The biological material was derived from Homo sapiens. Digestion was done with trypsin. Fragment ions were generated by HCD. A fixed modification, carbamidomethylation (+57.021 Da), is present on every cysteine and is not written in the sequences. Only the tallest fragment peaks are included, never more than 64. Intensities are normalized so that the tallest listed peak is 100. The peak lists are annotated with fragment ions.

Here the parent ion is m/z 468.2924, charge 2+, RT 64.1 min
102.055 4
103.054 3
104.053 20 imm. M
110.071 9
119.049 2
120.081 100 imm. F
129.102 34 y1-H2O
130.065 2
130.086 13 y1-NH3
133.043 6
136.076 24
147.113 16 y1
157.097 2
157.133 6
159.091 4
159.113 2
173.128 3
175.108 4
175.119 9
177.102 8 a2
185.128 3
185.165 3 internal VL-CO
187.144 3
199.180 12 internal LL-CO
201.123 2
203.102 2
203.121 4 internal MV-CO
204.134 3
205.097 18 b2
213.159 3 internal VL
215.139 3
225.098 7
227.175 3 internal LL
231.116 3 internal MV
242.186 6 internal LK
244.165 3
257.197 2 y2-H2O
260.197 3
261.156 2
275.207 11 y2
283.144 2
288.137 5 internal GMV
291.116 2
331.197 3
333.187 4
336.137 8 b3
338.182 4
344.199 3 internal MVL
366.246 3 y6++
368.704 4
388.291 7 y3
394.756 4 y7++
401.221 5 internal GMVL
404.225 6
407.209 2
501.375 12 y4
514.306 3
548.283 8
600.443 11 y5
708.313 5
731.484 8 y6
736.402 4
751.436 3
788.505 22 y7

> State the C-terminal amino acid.
Lysine, symbol K.

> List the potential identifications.
  FGMVLLKK | confident

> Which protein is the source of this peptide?
Coiled-coil domain-containing protein 80 (CCDC80, Q76M96), residues 233 to 240.